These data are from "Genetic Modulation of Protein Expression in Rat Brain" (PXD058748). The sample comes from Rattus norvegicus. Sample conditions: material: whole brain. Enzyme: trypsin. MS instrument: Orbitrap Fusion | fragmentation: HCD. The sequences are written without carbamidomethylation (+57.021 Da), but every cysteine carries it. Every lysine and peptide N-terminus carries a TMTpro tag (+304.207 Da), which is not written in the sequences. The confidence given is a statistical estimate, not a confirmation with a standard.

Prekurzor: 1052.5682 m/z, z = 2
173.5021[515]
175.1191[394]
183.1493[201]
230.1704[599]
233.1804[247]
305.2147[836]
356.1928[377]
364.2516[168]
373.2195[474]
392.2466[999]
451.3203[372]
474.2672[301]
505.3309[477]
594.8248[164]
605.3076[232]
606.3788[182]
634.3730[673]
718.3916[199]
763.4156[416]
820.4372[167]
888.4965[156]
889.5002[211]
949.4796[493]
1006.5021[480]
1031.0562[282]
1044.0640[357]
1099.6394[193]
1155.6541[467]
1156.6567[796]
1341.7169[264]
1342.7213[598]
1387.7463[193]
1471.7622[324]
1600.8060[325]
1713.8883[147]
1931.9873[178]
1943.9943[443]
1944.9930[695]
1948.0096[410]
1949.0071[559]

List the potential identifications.
SLEEGEGPIAVIMTPTR 0.99

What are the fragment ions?
175.12	y1
373.22	y3
474.27	y4
605.31	y5
718.39	y6
888.50	y8
1155.65	y11
1341.72	y13
392.25	b1
505.33	b2
634.37	b3
763.42	b4
820.44	b5
949.48	b6
1006.50	b7
356.19	y3-NH3
364.25	a1
606.38	a3
1044.06	precursor-NH3^2
305.21	intact tag

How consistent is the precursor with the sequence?
Referenced to the computed m/z of 1052.5676, the error is +0.6 ppm.

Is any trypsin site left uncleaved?
The peptide contains none.

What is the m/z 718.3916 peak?
m/z 718.3916 is y6: the last 6 residues (IMTPTR), charge 1+.